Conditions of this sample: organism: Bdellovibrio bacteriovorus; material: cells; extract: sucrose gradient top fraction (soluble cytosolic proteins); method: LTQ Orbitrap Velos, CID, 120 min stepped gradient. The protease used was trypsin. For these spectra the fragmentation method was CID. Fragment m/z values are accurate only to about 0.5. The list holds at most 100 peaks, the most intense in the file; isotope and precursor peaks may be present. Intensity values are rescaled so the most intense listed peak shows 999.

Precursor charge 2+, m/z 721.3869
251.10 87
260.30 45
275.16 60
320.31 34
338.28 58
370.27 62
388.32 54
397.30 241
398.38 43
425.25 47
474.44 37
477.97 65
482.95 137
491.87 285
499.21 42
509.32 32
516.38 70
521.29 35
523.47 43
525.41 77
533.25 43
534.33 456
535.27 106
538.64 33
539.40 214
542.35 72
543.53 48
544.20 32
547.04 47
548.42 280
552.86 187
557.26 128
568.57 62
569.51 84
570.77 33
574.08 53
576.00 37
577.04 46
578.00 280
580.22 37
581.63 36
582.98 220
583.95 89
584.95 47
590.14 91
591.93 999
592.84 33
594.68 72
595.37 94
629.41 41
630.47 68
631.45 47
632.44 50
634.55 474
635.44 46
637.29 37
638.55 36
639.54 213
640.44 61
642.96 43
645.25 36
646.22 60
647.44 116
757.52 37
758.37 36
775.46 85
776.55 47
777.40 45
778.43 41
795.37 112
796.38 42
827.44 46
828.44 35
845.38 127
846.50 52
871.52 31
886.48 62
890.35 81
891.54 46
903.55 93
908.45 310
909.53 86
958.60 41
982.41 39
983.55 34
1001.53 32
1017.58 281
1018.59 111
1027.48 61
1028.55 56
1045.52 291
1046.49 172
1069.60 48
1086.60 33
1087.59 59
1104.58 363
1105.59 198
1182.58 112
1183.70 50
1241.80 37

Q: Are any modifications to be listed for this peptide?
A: None to report.

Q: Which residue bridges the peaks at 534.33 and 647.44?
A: The residue mass of leucine or isoleucine (L/I) is 113.08, which matches the gap of 113.11.

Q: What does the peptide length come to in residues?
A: It contains 12 residues.

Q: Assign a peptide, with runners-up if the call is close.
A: VTHSNQQIHHIK
Certainty: 99%

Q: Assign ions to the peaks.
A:
m/z 591.93: b_10++
m/z 534.33: y_4
m/z 1104.58: y_9
m/z 908.45: b_8
m/z 1045.52: b_9
m/z 1017.58: y_8
m/z 397.30: y_3
m/z 539.40: b_5
m/z 1105.59: y_9 iso1
m/z 552.86: y_9++
m/z 1046.49: b_9 iso1
m/z 647.44: y_5
m/z 795.37: b_7
m/z 1182.58: b_10
m/z 1018.59: y_8 iso1
m/z 535.27: y_4 iso1
m/z 903.55: y_7
m/z 909.53: b_8 iso1
m/z 775.46: y_6
m/z 516.38: y_4-H2O
m/z 630.47: y_5-NH3
m/z 886.48: y_7-NH3
m/z 1027.48: b_9-H2O
m/z 1087.59: y_9-NH3
m/z 338.28: b_3
m/z 1183.70: b_10 iso1
m/z 425.25: b_4
m/z 776.55: y_6 iso1
m/z 260.30: y_2
m/z 398.38: y_3 iso1
m/z 796.38: b_7 iso1
m/z 629.41: y_5-H2O
m/z 521.29: b_5-H2O
m/z 1086.60: y_9-H2O